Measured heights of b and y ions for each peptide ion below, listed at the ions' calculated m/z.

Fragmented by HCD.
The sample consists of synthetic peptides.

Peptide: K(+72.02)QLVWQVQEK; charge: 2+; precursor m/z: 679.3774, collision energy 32
147.113	53	y(1)+
276.155	5	y(2)+
329.182	100	b(2)+
404.214	8	y(3)+
409.214	3	y(6)++
428.240	5	b(6)++
442.266	56	b(3)+
458.748	2	y(7)++
503.282	21	y(4)+
541.334	5	b(4)+
541.803	1	b(8)++
579.319	4	y(9)++
631.341	23	y(5)+
817.420	51	y(6)+
855.472	7	b(6)+
916.489	56	y(7)+
954.541	1	b(7)+
1029.573	31	y(8)+
1157.631	8	y(9)+

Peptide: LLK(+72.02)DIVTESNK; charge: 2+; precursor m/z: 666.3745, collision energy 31
147.113	29	y(1)+
227.175	33	b(2)+
261.156	20	y(2)+
348.188	34	y(3)+
427.292	28	b(3)+
428.263	2	b(7)++
477.230	22	y(4)+
536.300	1	b(9)++
542.318	30	b(4)+
553.290	41	y(9)++
578.278	62	y(5)+
593.322	1	b(10)++
609.832	17	y(10)++
655.403	4	b(5)+
677.346	50	y(6)+
754.471	1	b(6)+
790.430	39	y(7)+
855.519	1	b(7)+
905.457	100	y(8)+
984.561	1	b(8)+
1105.573	84	y(9)+
1218.658	12	y(10)+

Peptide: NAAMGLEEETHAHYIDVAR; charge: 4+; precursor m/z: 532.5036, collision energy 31
175.119	72	y(1)+
186.087	100	b(2)+
246.156	16	y(2)+
257.124	31	b(3)+
345.224	33	y(3)+
388.165	4	b(4)+
437.233	14	y(7)++
460.251	29	y(4)+
523.915	3	y(13)+++
541.281	25	y(9)++
561.609	27	y(14)+++
573.336	28	y(5)+
580.616	14	y(15)+++
591.804	55	y(10)++
624.297	2	y(16)+++
656.326	29	y(11)++
671.655	10	y(18)+++
696.304	2	b(13)++
720.847	47	y(12)++
736.399	16	y(6)+
785.368	78	y(13)++
841.910	6	y(14)++
870.421	90	y(15)++
873.458	33	y(7)+
941.425	3	b(17)++
944.495	15	y(8)+
976.944	4	b(18)++
1440.687	4	y(12)+

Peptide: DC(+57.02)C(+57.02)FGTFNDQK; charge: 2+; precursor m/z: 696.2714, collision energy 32
147.113	30	y(1)+
275.171	40	y(2)+
276.065	79	b(2)+
390.198	19	y(3)+
436.096	44	b(3)+
478.727	1	y(8)++
504.241	38	y(4)+
583.164	3	b(4)+
651.310	41	y(5)+
741.233	2	b(6)+
752.357	25	y(6)+
809.379	100	y(7)+
888.302	1	b(7)+
956.447	53	y(8)+
1116.478	41	y(9)+

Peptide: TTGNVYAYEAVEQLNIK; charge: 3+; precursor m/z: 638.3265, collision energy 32
147.113	100	y(1)+
203.103	11	b(2)+
260.124	2	b(3)+
260.197	32	y(2)+
374.167	14	b(4)+
374.240	28	y(3)+
422.250	22	y(7)++
473.235	44	b(5)+
487.324	28	y(4)+
615.382	26	y(5)+
636.299	37	b(6)+
744.425	75	y(6)+
843.493	55	y(7)+
914.531	32	y(8)+
999.442	9	b(9)+
1043.573	3	y(9)+
1070.479	14	b(10)+

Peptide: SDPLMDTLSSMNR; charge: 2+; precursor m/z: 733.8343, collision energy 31
175.119	49	y(1)+
203.066	11	b(2)+
289.162	20	y(2)+
300.119	77	b(3)+
413.203	61	b(4)+
420.202	12	y(3)+
462.216	1	y(8)++
507.234	32	y(4)+
527.736	1	y(9)++
544.244	15	b(5)+
584.278	6	y(10)++
594.266	74	y(5)+
632.805	48	y(11)++
659.271	1	b(6)+
707.350	45	y(6)+
760.318	5	b(7)+
808.398	59	y(7)+
873.402	5	b(8)+
923.425	100	y(8)+
1054.466	39	y(9)+
1167.550	2	y(10)+

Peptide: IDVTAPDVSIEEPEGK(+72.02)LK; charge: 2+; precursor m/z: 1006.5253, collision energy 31
147.113	6	y(1)+
229.118	34	b(2)+
260.197	8	y(2)+
328.187	20	b(3)+
429.234	16	b(4)+
460.313	2	y(3)+
500.271	29	b(5)+
517.334	11	y(4)+
597.324	4	b(6)+
601.319	1	y(10)++
646.377	1	y(5)+
650.853	1	y(11)++
708.367	1	y(12)++
712.351	5	b(7)+
743.430	61	y(6)+
756.893	35	y(13)++
792.412	11	y(14)++
811.420	4	b(8)+
842.936	1	y(15)++
872.472	21	y(7)+
876.931	1	b(16)++
892.470	1	y(16)++
898.452	2	b(9)+
1001.515	32	y(8)+
1011.536	1	b(10)+
1114.599	15	y(9)+
1140.578	1	b(11)+
1201.631	45	y(10)+
1269.621	1	b(12)+
1300.699	11	y(11)+
1366.674	4	b(13)+
1415.726	8	y(12)+
1512.779	100	y(13)+
1583.816	9	y(14)+
1684.864	5	y(15)+

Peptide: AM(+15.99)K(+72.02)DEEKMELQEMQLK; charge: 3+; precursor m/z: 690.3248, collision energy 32
147.113	41	y(1)+
219.080	25	b(2)+
260.197	29	y(2)+
388.255	18	y(3)+
419.196	1	b(3)+
445.244	13	y(7)++
460.705	40	b(7)++
519.296	54	y(4)+
526.225	15	b(8)++
575.286	11	y(9)++
590.747	12	b(9)++
647.289	3	b(10)++
648.339	57	y(5)+
775.839	1	b(12)++
776.397	100	y(6)+
792.308	2	b(6)+
889.481	69	y(7)+
920.403	59	b(7)+
1018.524	59	y(8)+
1149.564	30	y(9)+
1180.486	22	b(9)+
1277.659	1	y(10)+
1293.570	9	b(10)+
1550.671	1	b(12)+